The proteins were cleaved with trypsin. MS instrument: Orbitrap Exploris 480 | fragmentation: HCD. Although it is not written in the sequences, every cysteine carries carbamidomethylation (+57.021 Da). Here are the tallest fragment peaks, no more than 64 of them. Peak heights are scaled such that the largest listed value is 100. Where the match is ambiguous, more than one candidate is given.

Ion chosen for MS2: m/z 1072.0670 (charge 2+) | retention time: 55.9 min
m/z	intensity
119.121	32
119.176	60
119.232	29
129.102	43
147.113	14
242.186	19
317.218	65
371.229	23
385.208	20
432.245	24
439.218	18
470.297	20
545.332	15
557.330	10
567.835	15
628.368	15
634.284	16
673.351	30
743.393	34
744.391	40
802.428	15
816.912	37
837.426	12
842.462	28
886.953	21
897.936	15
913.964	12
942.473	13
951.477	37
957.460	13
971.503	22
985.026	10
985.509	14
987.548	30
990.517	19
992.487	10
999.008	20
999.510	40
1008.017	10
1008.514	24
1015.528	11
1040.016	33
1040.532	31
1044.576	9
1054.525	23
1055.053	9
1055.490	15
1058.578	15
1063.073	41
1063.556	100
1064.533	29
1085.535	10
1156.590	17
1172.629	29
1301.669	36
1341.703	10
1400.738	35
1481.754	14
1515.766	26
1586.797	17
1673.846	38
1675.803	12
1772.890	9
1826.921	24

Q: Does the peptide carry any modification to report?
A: No, none to report.

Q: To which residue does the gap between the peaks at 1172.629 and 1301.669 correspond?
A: The gap is 129.040, which matches glutamate (E), residue mass 129.043.

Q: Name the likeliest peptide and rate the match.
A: LKEVSADVENAGKQEIDGLK (prob. 99%)

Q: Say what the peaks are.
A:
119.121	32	unknown
119.176	60	unknown
119.232	29	unknown
129.102	43	y1-H2O
147.113	14	y1
242.186	19	b2
317.218	65	y3
371.229	23	b3
385.208	20	unknown
432.245	24	y4
439.218	18	unknown
470.297	20	b4
545.332	15	y5
557.330	10	b5
567.835	15	unknown
628.368	15	b6
634.284	16	unknown
673.351	30	unknown
743.393	34	b7
744.391	40	unknown
802.428	15	y7
816.912	37	unknown
837.426	12	y16²⁺
842.462	28	b8
886.953	21	y17²⁺
897.936	15	unknown
913.964	12	b17²⁺
942.473	13	b18²⁺
951.477	37	y18²⁺
957.460	13	unknown
971.503	22	b9
985.026	10	unknown
985.509	14	unknown
987.548	30	y9
990.517	19	unknown
992.487	10	unknown
999.008	20	b19²⁺
999.510	40	b19²⁺ 13C
1008.017	10	unknown
1008.514	24	unknown
1015.528	11	y19²⁺
1040.016	33	unknown
1040.532	31	unknown
1044.576	9	unknown
1054.525	23	unknown
1055.053	9	unknown
1055.490	15	unknown
1058.578	15	y10
1063.073	41	precursor-H2O²⁺
1063.556	100	precursor-NH3²⁺
1064.533	29	unknown
1085.535	10	b10
1156.590	17	b11
1172.629	29	y11
1301.669	36	y12
1341.703	10	b13
1400.738	35	y13
1481.754	14	unknown
1515.766	26	y14
1586.797	17	y15
1673.846	38	y16
1675.803	12	unknown
1772.890	9	y17
1826.921	24	b17

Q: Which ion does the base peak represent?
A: The ion observed at m/z 1063.556 is precursor-NH3²⁺. It represents the whole peptide after loss of ammonia.

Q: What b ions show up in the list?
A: b2, b3, b4, b5, b6, b7, b8, b9, b10, b11, b13, b17, b18 and b19.

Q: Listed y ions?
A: y1, y3, y4, y5, y7, y9, y10, y11, y12, y13, y14, y15, y16, y17, y18 and y19.

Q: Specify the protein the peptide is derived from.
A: DUF349 domain-containing protein (BILFYP9_03243, A0A6N2WDB7, Bacteroides intestinalis), residues 60 to 79; number of other genes with the same peptide: 5.